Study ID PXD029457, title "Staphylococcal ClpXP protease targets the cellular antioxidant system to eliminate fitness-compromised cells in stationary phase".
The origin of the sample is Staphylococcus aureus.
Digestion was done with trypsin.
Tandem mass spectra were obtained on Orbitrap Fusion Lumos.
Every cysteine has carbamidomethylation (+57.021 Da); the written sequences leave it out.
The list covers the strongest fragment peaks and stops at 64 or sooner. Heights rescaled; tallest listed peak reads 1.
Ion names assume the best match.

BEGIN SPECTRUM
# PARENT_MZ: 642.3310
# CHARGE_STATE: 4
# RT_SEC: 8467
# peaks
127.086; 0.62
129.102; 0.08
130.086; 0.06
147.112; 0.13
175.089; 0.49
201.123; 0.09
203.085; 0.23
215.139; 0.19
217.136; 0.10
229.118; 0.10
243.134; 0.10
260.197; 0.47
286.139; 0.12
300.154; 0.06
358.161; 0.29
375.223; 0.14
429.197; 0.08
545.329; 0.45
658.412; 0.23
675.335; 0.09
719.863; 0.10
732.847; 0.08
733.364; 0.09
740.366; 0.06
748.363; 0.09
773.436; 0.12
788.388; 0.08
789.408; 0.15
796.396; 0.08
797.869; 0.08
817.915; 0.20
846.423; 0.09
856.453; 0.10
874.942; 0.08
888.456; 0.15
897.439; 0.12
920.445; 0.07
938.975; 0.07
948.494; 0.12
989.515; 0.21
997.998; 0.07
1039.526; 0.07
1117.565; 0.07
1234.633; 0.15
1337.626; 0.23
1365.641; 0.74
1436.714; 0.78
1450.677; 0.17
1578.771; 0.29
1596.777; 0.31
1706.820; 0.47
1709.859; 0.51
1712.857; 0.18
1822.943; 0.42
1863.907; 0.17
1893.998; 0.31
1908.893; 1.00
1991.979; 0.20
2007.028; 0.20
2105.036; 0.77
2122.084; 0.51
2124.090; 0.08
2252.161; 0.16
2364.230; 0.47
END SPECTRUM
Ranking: unassigned